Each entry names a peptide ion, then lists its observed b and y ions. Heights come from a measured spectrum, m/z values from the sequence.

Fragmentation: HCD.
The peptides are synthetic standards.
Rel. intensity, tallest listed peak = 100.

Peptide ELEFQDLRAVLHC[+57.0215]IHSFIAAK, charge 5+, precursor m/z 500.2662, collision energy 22
617.673=100 y16^3+
660.360=63 y17^3+
579.331=60 y15^3+
243.134=25 b2
592.306=22 y10^2+
648.848=16 y11^2+
523.776=11 y9^2+
709.382=9 y18^3+

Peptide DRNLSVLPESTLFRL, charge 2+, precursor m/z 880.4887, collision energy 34
822.975=100 y14^2+
962.531=43 y8
798.447=40 b7
814.941=24 b14^2+
736.435=20 y6
1075.615=16 y9
272.135=14 b2
685.363=13 b6
1261.715=13 y11
1024.542=11 b9
386.178=9 b3
1174.683=7 y10
865.478=6 y7
288.203=6 y2
1212.622=5 b11
435.271=5 y3
1325.706=4 b12
586.294=4 b5
499.262=4 b4
1374.799=4 y12
132.102=3 y1
1111.574=3 b10
649.403=3 y5
548.355=2 y4
1488.842=2 y13
448.253=1 b8^2+
556.291=1 b10^2+
481.769=1 y8^2+

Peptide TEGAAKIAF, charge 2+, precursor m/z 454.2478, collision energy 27
677.398=100 y7
231.098=81 b2
166.086=33 y1
549.340=19 y5
288.119=12 b3
742.409=12 b8
237.123=11 y2
478.302=10 y4
671.372=8 b7
620.377=8 y6
806.441=6 y8
359.156=4 b4
430.193=4 b5
558.288=3 b6
371.708=2 b8^2+
350.207=2 y3
310.692=1 y6^2+
403.724=1 y8^2+
339.203=1 y7^2+

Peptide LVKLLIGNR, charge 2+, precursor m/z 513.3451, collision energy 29
407.269=100 y7^2+
685.436=95 y6
572.352=85 y5
813.531=68 y7
459.267=40 y4
346.183=24 y3
454.339=23 b4
213.160=16 b2
456.803=16 y8^2+
567.423=11 b5
341.255=10 b3
175.119=8 y1

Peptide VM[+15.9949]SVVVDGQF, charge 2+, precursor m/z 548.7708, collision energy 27
166.086=100 y1
631.348=78 b6
532.280=40 b5
931.455=22 b9
334.143=19 b3
746.375=11 b7
763.398=8 y7
247.111=8 b2
803.397=6 b8
294.145=5 y2
565.262=3 y5
351.166=3 y3
664.330=2 y6

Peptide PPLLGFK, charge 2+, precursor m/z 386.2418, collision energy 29
674.424=100 y6
337.715=31 y6^2+
464.287=29 y4
351.203=27 y3
147.113=23 y1
577.371=22 y5
625.371=9 b6
478.302=6 b5
294.181=6 y2
308.197=5 b3
421.281=5 b4
195.113=3 b2

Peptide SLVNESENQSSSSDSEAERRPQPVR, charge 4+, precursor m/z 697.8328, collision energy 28
830.380=100 y22^3+
749.351=57 y20^3+
863.403=52 y23^3+
201.123=44 b2
792.365=36 y21^3+
720.341=24 y19^3+
677.326=15 y18^3+
639.312=11 y17^3+
300.192=10 b3
596.626=7 y16^3+
662.858=6 y11^2+
175.119=4 y1
543.277=4 b5
567.615=3 y15^3+
414.235=2 b4
370.216=2 y9^3+

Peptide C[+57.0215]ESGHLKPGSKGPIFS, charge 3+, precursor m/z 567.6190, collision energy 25
706.388=100 y14^2+
724.869=91 b14^2+
889.478=91 y9
445.243=74 y9^2+
406.690=68 b7^2+
253.118=66 y2
684.277=41 b6
290.081=40 b2
798.404=36 b15^2+
812.372=29 b7
571.193=24 b5
662.872=14 y13^2+
509.290=14 y10^2+
770.910=11 y15^2+
634.362=10 y12^2+
106.050=9 y1
377.113=8 b3
455.216=8 b8^2+
591.290=8 b11^2+
792.425=7 y8
619.801=7 b12^2+
565.832=5 y11^2+
520.277=4 y5
342.642=4 b6^2+
434.134=2 b4
1017.573=2 y10
286.100=2 b5^2+
668.327=2 b13^2+
483.727=2 b9^2+
648.372=2 y6